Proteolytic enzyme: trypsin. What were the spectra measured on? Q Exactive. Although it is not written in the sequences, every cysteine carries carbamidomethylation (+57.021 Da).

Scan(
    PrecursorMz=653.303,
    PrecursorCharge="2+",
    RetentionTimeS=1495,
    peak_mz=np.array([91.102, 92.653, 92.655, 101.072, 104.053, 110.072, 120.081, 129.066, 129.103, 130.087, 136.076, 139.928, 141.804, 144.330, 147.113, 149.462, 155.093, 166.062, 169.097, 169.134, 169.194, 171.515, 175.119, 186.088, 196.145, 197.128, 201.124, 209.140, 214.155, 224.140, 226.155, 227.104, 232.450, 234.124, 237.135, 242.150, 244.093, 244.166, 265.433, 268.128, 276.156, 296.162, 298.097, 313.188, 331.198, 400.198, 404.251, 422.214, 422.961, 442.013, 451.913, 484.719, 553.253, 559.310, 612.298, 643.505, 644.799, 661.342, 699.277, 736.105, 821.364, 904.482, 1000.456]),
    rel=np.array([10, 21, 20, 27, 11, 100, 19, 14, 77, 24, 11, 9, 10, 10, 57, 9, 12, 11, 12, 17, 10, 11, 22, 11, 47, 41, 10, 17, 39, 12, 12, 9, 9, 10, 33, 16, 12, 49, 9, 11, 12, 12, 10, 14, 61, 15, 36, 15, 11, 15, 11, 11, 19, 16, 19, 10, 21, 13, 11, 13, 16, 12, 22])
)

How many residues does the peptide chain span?
It contains 12 residues.

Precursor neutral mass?
The expression (m/z − 1.00728) × 2 evaluates to 1304.591 Da.

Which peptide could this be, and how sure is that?
QLAGDDM[Oxidation]EVSPK
Match probability: 99%

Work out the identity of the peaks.
  147.113 y1
  244.166 y2
  331.198 y3
  559.310 y5
  242.150 b2
  313.188 b3
  129.103 y1-H2O
  130.087 y1-NH3
  226.155 y2-H2O
  1000.456 y10-CH4SO
  224.140 b2-H2O
  296.162 b3-NH3
  101.072 a1
  214.155 a2
  244.093 int. AGD
  104.053 imm M